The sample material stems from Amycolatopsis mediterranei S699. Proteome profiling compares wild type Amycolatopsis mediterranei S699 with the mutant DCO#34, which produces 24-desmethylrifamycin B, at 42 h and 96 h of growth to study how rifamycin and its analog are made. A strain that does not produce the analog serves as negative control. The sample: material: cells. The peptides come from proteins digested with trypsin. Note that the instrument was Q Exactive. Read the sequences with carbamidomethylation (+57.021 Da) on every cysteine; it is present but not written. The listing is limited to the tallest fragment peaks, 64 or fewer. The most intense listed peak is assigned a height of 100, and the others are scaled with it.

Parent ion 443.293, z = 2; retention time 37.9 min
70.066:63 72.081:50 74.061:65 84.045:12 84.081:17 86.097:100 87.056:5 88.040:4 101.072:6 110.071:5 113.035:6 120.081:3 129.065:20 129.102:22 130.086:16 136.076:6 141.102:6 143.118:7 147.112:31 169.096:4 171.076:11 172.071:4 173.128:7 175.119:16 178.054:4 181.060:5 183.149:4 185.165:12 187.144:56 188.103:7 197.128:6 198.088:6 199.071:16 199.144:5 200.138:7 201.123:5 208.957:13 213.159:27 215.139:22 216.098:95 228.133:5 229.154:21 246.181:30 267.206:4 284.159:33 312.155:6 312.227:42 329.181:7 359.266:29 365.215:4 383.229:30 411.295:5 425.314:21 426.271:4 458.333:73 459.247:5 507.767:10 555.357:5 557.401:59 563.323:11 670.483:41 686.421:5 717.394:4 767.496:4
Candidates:
* TNIVVLVK: almost certain
Formula: C41H76N10O11
Calculated monoisotopic mass: 884.5695 Da
Matched intensity: 67%
Cleavages seen: 6 of 7
Protein match: Electron transfer flavoprotein subunit beta (RAM_08400, A0A9R0U750)
Protein positions: 2-9
Organism: Amycolatopsis mediterranei
Residues the ladder does not order: T1-N2
Peak assignments:
70.066 63 ?
72.081 50 imm. V
74.061 65 a1+
84.045 12 ?
84.081 17 imm. K-NH3
86.097 100 imm. L/I
87.056 5 imm. N
88.040 4 ?
101.072 6 ?
110.071 5 ?
113.035 6 ?
120.081 3 ?
129.065 20 ?
129.102 22 y1-H2O+
130.086 16 y1-NH3+
136.076 6 ?
141.102 6 ?
143.118 7 ?
147.112 31 y1+
169.096 4 ?
171.076 11 ?
172.071 4 ?
173.128 7 ?
175.119 16 ?
178.054 4 ?
181.060 5 ?
183.149 4 ?
185.165 12 internal-IV-CO
187.144 56 ?
188.103 7 a2+
197.128 6 ?
198.088 6 b2-H2O+
199.071 16 b2-NH3+
199.144 5 internal-VV
200.138 7 internal-NI-CO
201.123 5 ?
208.957 13 ?
213.159 27 internal-IV
215.139 22 ?
216.098 95 b2+
228.133 5 internal-NI
229.154 21 y2-NH3+
246.181 30 y2+
267.206 4 ?
284.159 33 ?
312.155 6 b3-NH3+
312.227 42 internal-IVV
329.181 7 b3+
359.266 29 y3+
365.215 4 ?
383.229 30 ?
411.295 5 internal-VVLV
425.314 21 internal-IVVL
426.271 4 internal-NIVV
458.333 73 y4+
459.247 5 ?
507.767 10 ?
555.357 5 ?
557.401 59 y5+
563.323 11 ?
670.483 41 y6+
686.421 5 ?
717.394 4 ?
767.496 4 y7-NH3+